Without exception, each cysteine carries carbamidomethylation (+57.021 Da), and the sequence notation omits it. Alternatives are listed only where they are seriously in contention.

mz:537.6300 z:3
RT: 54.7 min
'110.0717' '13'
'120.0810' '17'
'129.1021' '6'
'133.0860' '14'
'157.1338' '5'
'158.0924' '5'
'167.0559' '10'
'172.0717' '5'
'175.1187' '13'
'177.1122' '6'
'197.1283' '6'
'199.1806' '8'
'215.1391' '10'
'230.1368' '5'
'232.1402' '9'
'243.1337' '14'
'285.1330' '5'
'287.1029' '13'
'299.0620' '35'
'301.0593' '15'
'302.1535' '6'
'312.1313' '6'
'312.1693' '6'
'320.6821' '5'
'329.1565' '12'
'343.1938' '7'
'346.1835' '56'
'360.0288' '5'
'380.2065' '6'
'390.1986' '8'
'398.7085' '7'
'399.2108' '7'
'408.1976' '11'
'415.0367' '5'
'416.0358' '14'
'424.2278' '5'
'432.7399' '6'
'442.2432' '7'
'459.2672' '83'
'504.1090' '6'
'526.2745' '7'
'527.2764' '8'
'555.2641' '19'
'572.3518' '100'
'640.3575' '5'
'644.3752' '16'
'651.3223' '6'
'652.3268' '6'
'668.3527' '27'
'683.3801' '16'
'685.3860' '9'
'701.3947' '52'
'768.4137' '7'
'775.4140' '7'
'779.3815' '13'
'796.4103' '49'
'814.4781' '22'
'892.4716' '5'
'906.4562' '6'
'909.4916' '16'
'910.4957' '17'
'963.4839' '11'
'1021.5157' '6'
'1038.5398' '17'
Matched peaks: 572.35 y5, 459.27 y4, 346.18 y3, 701.39 y6, 796.41 b7, 668.35 b6, 814.48 y7, 555.26 b5, 120.08 imm. F, 1038.54 b9, 910.50 b8 M+1, 909.49 b8, 683.38 y6-H2O, 243.13 int(LE), 175.12 y1, 779.38 b7-NH3, 110.07 imm. H, 329.16 y3-NH3, 408.20 b4, 215.14 int(LE-CO), 232.14 y2, 527.28 a5, 390.20 b7-NH3^2, 526.27 int(HFLQ), 768.41 a7, 399.21 b7^2 M+1, 442.24 y4-NH3, 398.71 b7^2, 380.21 a4, 1021.52 b9-NH3, 652.33 b6-NH3 M+1, 651.32 b6-NH3, 158.09 y1-NH3, 892.47 b8-NH3, 172.07 b2, 640.36 a6, 285.13 int(HF), 230.14 y4^2
Best match: NGVHFLQLELINGR via the M+1 peak, 0.90
Modified residues: none
Elemental formula: C72H116N22O20
Calculated monoisotopic mass: 1608.8736 Da
Explained intensity: 74%
Bond coverage: 11 of 13
Protein: Guanine nucleotide-exchange factor SEC12 (PREB, Q9HCU5)
Organism: Homo sapiens
Observed mass: 1609.868 Da (M+1 peak)

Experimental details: Organism: Homo sapiens. The peptides come from proteins digested with trypsin. For these spectra the fragmentation method was HCD.